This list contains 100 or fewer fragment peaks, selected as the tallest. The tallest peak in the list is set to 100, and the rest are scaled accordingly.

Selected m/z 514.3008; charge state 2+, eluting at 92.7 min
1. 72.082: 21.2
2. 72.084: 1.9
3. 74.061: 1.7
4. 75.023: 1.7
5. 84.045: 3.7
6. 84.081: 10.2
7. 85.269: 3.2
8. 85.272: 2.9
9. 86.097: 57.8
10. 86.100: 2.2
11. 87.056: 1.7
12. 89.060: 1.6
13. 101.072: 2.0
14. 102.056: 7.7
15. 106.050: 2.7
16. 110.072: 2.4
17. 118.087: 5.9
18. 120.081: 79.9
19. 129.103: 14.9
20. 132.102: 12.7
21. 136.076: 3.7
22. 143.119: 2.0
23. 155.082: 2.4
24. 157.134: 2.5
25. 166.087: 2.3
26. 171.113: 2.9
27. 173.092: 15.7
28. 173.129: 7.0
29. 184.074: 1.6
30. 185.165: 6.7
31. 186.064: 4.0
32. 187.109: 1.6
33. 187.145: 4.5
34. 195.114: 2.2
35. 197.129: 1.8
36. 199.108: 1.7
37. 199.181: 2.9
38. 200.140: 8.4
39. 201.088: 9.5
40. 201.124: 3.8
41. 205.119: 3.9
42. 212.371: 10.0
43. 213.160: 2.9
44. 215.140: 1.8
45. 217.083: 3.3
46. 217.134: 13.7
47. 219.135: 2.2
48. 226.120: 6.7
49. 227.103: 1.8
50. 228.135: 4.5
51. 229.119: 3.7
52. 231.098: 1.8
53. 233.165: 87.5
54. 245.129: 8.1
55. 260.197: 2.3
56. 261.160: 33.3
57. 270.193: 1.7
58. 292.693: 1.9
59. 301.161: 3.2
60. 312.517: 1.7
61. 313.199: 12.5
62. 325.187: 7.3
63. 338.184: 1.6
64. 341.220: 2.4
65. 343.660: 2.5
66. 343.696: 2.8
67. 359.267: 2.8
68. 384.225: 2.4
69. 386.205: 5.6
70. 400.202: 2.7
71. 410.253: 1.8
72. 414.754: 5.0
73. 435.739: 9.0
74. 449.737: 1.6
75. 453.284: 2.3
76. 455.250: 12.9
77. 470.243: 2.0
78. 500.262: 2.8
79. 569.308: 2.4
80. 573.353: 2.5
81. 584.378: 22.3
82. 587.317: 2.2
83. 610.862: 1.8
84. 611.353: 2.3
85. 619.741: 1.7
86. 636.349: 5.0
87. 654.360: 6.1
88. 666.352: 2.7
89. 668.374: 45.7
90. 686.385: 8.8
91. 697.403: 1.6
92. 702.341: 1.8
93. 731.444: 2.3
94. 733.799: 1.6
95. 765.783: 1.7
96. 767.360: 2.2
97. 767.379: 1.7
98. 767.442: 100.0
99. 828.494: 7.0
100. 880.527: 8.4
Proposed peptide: FLVGRPPEL (prob. 0.99)
Modified residues: none | Mass error: +0.8 ppm | Explained intensity: 49% | Bond coverage: 6 of 8 | Source protein: L-fucose kinase (FCSK, Q8N0W3) | Species: Homo sapiens | Observed mass: 1026.587 Da | Order not shown by the fragments: P6-E8
Assigned peaks: y1 at 132.102 | y4 at 455.250 | y5 at 611.353 | y6 at 668.374 | y8 at 880.527 | b2 at 261.160 | b5 at 573.353 | a2 at 233.165 | internal LV-CO at 185.165 | internal PP at 195.114 | internal PE-CO at 199.108 | internal LV at 213.160 | internal PE at 227.103 | internal VGR at 313.199 | internal VGRP at 410.253 | imm. V at 72.082 | imm. E-H2O at 84.045 | imm. L/I at 86.097 | imm. E at 102.056 | imm. F at 120.081
Another precursor seems to contribute: AEPFPQVKL (2+, m/z 514.79): b2 at 201.088 | y2 at 260.197 | y3 at 359.267 | y5 at 584.378 | y6 at 731.444 | y7 at 828.494

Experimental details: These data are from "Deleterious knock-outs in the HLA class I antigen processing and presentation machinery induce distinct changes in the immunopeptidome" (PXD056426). Taxon: Homo sapiens. Experimental condition: strain: HAP1; material: cultured cells; extract: HLA class I immunopeptides (W6/32 immunoprecipitation). These peptides were analyzed without prior protease digestion. Instrument used: Q Exactive HF. Fragmentation used: HCD.